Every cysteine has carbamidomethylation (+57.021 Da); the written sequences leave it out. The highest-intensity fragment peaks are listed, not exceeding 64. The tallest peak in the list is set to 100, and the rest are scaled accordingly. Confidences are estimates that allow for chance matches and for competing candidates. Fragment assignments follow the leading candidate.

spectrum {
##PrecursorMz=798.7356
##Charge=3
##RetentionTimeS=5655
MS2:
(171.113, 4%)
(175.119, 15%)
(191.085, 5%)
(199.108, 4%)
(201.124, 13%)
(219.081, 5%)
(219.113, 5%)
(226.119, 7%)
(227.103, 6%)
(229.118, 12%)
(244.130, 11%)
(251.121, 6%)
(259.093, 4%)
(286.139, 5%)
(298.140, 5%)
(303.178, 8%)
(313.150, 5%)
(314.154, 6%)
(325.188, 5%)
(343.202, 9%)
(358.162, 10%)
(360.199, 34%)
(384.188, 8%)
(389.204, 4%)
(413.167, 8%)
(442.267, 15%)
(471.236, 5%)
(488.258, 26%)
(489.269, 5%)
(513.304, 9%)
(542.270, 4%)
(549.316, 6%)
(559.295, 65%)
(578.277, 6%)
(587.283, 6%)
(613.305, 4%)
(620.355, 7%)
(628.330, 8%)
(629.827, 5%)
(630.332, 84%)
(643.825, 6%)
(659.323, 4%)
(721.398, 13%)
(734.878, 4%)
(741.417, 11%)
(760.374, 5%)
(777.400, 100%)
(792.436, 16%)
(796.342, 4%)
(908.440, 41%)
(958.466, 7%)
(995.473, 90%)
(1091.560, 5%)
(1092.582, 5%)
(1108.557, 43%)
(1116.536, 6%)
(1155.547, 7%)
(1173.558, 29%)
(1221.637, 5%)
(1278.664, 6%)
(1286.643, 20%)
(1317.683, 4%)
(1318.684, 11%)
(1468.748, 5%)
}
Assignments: 777.400 y8 | 995.473 y10 | 630.332 y7 | 559.295 y6 | 1108.557 y11 | 908.440 y9 | 360.199 y4 | 1173.558 b12 | 488.258 y5 | 1286.643 b13 | 175.119 y1 | 442.267 b4 | 201.124 int(LS) | 229.118 int(DL) | 244.130 b2 | 741.417 b7 | 513.304 b5 | 303.178 y3 | 628.330 b6 | 958.466 b9 | 226.119 b2-18 | 1155.547 b12-18 | 587.283 b12^2 | 227.103 b2-17 | 578.277 b12-18^2 | 1278.664 y13 | 643.825 b13^2 | 1116.536 b11 | 325.188 b3-18 | 471.236 y5-17 | 219.113 int(FA) | 219.081 int(SM) | 191.085 int(SM-28) | 1468.748 b15-18 | 1221.637 y12 | 760.374 y8-17 | 286.139 int(VAD) | 171.113 int(VA) | 734.878 b15-18^2 | 613.305 y7-17 | 389.204 y8^2 | 542.270 y6-17
Candidate peptides:
1. DKVVADLGCGTGILSMFAAQGGAR 0.99
Mods: only the fixed ones | Molecular formula: C101H168N30O33S2 | Mass error: +0.8 ppm | Intensity explained: 83% | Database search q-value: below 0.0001 | Protein's organism: Myxococcus xanthus | Precursor neutral mass: 2393.185 Da | Residues the ladder does not order: D1-K2, G8-C9, G10-T11, G22-A23

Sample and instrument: Organism: Myxococcus xanthus DK 1622. The sample: strain: DK1622 derivative. The digesting enzyme was trypsin. Run on Q Exactive.